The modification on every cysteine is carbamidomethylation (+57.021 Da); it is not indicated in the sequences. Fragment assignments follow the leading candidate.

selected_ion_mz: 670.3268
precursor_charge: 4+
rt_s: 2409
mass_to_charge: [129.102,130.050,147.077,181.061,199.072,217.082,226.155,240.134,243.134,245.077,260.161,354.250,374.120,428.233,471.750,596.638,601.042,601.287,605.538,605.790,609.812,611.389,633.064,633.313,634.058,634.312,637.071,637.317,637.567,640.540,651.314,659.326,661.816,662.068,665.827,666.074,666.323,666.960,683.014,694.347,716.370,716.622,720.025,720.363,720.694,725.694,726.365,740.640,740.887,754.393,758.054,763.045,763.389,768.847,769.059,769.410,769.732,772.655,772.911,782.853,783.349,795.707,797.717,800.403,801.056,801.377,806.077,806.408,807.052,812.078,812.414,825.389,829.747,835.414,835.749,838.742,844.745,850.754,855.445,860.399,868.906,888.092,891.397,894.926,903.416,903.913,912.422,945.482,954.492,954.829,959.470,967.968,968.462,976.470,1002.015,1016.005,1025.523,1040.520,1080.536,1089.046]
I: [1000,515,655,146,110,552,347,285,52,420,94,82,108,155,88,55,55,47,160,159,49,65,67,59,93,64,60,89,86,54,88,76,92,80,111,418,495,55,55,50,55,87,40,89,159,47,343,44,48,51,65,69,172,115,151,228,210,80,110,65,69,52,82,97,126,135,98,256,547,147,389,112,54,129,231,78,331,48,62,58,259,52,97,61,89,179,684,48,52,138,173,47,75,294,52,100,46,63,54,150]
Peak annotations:
130.050: y1-17
147.077: y1
217.082: a2
226.155: KP internal
243.134: y2-17
245.077: b2
260.161: y2
354.250: KPK internal
374.120: b3
428.233: b7(2+)
471.750: b8(2+)
596.638: b15(3+)
651.314: y16(3+)
665.827: precursor-18(4+)
666.074: precursor-17(4+)
666.323: precursor-17(4+) 13C
726.365: y18(3+)
768.847: y12(2+)
769.059: y19(3+)
807.052: b20(3+)
812.078: y20(3+)
812.414: y20(3+) 13C
825.389: y13(2+)
844.745: b21(3+)
860.399: y14-17(2+)
868.906: y14(2+)
891.397: y7
903.416: y15-18(2+)
903.913: y15-17(2+)
912.422: y15(2+)
976.470: y16(2+)
1040.520: y17(2+)
1080.536: y18-17(2+)
1089.046: y18(2+)
ID: DEEKPKKSSLCRTVEGCREELQ
Est. probability: 99%
Matched intensity: 54%

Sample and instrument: Digestion of the proteins employed Asp-N. Measured on Orbitrap Exploris 480 (HCD).